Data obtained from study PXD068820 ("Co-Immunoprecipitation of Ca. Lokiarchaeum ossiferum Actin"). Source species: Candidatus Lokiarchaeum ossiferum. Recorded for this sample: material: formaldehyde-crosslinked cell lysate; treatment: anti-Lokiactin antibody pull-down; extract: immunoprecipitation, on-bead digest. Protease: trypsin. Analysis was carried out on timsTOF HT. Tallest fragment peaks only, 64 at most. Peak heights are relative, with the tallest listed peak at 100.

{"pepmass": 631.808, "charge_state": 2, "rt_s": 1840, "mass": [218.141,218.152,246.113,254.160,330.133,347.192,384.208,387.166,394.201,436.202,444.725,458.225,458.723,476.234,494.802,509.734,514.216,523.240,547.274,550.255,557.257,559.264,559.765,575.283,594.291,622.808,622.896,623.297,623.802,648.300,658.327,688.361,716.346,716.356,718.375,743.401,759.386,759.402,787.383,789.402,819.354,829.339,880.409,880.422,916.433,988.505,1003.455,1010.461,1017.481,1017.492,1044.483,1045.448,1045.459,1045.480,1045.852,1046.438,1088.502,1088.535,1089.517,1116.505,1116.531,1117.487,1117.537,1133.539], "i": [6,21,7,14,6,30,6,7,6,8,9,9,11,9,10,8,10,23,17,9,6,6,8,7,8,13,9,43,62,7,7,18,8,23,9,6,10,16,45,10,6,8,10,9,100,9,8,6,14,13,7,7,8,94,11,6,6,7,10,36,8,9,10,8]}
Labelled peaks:
- 218.152: y(2)
- 254.160: b(2)
- 330.133: int AEE
- 347.192: y(3)
- 387.166: int WAE
- 394.201: b(6)^2+
- 458.225: y(4)-H2O
- 458.723: b(7)^2+
- 476.234: y(4)
- 523.240: b(8)^2+
- 547.274: y(5)
- 550.255: b(9)-NH3^2+
- 622.808: parent-H2O^2+
- 623.297: parent-NH3^2+
- 623.802: parent-NH3^2+ 13C
- 688.361: a(5)
- 716.356: b(5)
- 787.383: b(6)
- 880.422: y(7)
- 916.433: b(7)
- 1017.481: a(8)
- 1045.480: b(8)
- 1116.505: b(9)
Putative peptide: PREFWAEEAK
Match confidence: 0.99
Mods: none | Formula: C58H83N15O17 | Calculated mass: 1261.6091 Da | Share of listed intensity explained: 64% | Backbone bonds with an ion: 7 of 9 | Species: Candidatus Lokiarchaeum | Measured neutral mass: 1261.601 Da